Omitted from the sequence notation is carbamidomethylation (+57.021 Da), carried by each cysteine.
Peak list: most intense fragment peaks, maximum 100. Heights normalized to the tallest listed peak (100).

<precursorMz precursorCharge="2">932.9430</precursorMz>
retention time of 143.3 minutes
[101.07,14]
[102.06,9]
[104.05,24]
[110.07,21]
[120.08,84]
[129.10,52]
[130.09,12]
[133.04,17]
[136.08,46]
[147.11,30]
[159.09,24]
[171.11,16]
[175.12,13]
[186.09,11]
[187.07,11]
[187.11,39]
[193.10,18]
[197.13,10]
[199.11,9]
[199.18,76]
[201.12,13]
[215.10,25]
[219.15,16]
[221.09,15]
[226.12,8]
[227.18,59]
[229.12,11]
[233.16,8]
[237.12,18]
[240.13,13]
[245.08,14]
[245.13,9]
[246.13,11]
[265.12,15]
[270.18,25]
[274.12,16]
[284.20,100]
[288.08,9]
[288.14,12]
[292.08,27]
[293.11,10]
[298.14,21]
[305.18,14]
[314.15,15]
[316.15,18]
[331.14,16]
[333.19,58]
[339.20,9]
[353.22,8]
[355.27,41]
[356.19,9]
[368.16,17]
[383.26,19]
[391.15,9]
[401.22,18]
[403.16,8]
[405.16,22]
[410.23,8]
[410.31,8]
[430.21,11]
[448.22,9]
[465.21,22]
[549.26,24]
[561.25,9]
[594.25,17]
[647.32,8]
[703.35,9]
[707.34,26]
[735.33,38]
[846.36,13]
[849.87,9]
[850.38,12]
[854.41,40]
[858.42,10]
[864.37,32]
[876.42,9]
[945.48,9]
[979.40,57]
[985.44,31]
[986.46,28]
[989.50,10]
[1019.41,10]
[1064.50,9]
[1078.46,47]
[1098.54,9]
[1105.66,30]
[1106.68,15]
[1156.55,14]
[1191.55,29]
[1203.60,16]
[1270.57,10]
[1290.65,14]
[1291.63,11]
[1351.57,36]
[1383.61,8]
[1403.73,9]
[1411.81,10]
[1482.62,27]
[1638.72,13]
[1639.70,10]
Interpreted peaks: 147.11 [y1+], 333.19 [y2+], 448.22 [y3+], 549.26 [y4+], 735.33 [y6+], 864.37 [y7+], 979.40 [y8+], 1078.46 [y9+], 1191.55 [y10+], 1351.57 [y11+], 1482.62 [y12+], 1638.72 [y14+], 227.18 [b2+], 284.20 [b3+], 383.26 [b4+], 129.10 [y1-H2O+], 130.09 [y1-NH3+], 430.21 [y3-H2O+], 846.36 [y7-H2O+], 199.18 [a2+], 355.27 [a4+], 270.18 [int(LGV)], 288.14 [int(GVM)], 401.22 [int(LGVM)], 405.16 [int(MCL)], 102.06 [imm(E)], 104.05 [imm(M)], 133.04 [imm(C(cam))], 159.09 [imm(W)]
Match: ILGVMCLVDEGETDWK [0.99]
Modifications: only the fixed ones
Elemental formula: C81H129N19O27S2
Calculated monoisotopic mass: 1863.8747 Da
Error: -1.7 ppm
Intensity explained: 46%
Cleavages seen: 13 of 15
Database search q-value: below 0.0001
Order not fixed by the main ion series: G11-E12

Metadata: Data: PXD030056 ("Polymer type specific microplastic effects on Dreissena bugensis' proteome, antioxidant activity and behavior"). Sample source (organism): Dreissena rostriformis bugensis. The sample: material: digestive gland. Digestion protease: trypsin. Instrument for these spectra: Q Exactive HF-X.